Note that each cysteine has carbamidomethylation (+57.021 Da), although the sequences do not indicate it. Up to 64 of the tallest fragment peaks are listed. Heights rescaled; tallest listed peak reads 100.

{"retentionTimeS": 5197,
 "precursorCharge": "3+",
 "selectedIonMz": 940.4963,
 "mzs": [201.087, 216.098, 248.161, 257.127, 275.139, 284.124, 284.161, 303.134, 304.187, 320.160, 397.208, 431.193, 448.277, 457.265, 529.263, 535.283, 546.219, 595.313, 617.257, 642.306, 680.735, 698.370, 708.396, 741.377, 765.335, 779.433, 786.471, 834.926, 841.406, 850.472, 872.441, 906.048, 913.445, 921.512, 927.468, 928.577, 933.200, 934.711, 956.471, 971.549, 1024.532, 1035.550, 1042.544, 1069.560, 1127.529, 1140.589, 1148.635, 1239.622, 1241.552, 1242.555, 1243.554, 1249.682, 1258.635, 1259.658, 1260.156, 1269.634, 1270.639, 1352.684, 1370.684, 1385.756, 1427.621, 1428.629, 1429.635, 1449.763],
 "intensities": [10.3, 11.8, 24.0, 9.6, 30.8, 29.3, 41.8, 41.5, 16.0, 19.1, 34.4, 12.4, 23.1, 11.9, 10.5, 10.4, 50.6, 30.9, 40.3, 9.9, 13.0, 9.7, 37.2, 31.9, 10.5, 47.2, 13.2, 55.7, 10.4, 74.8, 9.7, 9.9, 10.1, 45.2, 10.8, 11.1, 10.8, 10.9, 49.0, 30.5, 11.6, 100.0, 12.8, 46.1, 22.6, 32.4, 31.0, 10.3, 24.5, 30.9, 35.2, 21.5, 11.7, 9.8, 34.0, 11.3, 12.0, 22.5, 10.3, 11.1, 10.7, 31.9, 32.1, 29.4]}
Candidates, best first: {"TSIPN[Deamidated]AISSAVSQIAETLNAAAIM[Oxidation]SLTK": "95%"}
Elemental formula: C120H207N31O44S
Theoretical neutral mass: 2818.4634 Da
Bond coverage: 15 of 27
Protein: Pyruvate kinase 2 (pyk2, P73534)
Taxon: Synechocystis sp.
Observed mass: 2818.467 Da
Residues whose order the peaks leave open: T1-I3, P4-I7, A10-V11, S12-I14, A15-E16, S25-L26, T27-K28
Peak assignments:
m/z 1035.550: y10
m/z 850.472: y8
m/z 779.433: y7
m/z 921.512: y9
m/z 284.161: b3-18
m/z 708.396: y6
m/z 397.208: int(IPN[Deamidated]A)
m/z 1148.635: y11
m/z 595.313: y5
m/z 971.549: y10-64
m/z 1449.763: y14
m/z 284.124: int(PN[Deamidated]A)
m/z 248.161: y2
m/z 448.277: y4
m/z 1249.682: y12
m/z 786.471: y8-64
m/z 1042.544: b11
m/z 1024.532: b11-18
m/z 1385.756: y14-64
m/z 1239.622: b13-18
m/z 1259.658: y25(2+)
m/z 698.370: b7
m/z 872.441: b9

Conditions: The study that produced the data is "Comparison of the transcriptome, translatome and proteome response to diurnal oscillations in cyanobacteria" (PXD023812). Source species: Synechocystis sp. PCC 6803 substr. GT-I. Sample conditions: strain: PCC 6803 substrain GT-I; material: cells; medium: BG-11; setting: turbidostat photobioreactor, artificial day-night light regime, 7% CO2. The peptides come from proteins digested with trypsin. For these measurements the instrument was Q Exactive HF and fragmentation was done by HCD.